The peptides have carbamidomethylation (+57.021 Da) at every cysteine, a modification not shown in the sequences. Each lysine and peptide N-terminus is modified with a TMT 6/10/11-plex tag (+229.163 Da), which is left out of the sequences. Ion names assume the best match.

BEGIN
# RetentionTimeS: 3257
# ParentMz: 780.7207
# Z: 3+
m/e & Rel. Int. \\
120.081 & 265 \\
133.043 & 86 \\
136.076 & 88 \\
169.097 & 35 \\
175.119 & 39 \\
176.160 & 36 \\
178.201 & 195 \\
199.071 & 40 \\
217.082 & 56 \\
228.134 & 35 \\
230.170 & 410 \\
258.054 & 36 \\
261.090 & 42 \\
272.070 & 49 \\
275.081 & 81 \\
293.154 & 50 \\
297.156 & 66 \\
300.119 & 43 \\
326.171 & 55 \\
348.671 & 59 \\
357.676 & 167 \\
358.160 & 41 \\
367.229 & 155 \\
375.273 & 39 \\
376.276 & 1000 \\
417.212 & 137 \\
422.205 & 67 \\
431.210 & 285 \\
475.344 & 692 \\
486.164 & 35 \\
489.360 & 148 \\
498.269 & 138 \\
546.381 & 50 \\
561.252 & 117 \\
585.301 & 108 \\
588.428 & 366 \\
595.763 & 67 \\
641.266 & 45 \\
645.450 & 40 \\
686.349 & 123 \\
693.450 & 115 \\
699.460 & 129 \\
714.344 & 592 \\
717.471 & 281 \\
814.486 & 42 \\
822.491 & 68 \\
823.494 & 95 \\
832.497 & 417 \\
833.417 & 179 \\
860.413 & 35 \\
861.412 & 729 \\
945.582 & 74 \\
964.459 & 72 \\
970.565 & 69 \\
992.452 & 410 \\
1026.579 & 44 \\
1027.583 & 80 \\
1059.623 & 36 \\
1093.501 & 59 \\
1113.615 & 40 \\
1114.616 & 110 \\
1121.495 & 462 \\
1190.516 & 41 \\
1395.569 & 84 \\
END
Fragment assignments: 376.28 y_1; 475.34 y_2; 588.43 y_3; 717.47 y_4; 832.50 y_5; 945.58 y_6; 1059.62 y_7; 367.23 b_1; 498.27 b_2; 585.30 b_3; 293.15 b_3 2+; 714.34 b_4; 357.68 b_4 2+; 861.41 b_5; 431.21 b_5 2+; 992.45 b_6; 1121.50 b_7; 561.25 b_7 2+; 641.27 b_8 2+; 1395.57 b_9; 699.46 y_4-H2O; 814.49 y_5-H2O; 348.67 b_4-H2O 2+; 422.21 b_5-H2O 2+; 686.35 a_4; 833.42 a_5; 964.46 a_6; 1093.50 a_7; 199.07 int. SE-H2O; 217.08 int. SE; 228.13 int. NL; 261.09 int. ME; 275.08 int. CN; 358.16 int. LDE; 120.08 imm(F); 133.04 imm(C(cam)); 230.17 cleaved tag
Likeliest peptide: HMSEFMECNLDELVK
Chance of being right: 0.99
Formula: C95[13C]8H164N22[15N]2O31S3 | Calculated monoisotopic mass: 2339.1366 Da | Mass error: +1.6 ppm | Backbone bonds with an ion: 14 of 14 | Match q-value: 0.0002 | Protein's organism: Mus musculus | Neutral mass: 2339.140 Da | Order not fixed by the main ion series: none

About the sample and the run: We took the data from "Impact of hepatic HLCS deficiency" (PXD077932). Organism of origin: Mus musculus. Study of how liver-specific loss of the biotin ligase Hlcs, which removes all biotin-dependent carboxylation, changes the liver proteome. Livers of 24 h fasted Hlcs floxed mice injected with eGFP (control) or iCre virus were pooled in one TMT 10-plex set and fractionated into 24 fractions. Recorded for this sample: run type: fraction series; material: liver; genotype: Hlcs floxed; time: 24 h fasted; tmt mix: eGFP-injected control and iCre-injected Hlcs liver knockout; fraction: 1. Proteins were proteolysed with trypsin. The fragmentation method was HCD, and the measurements were made on Orbitrap Fusion Lumos.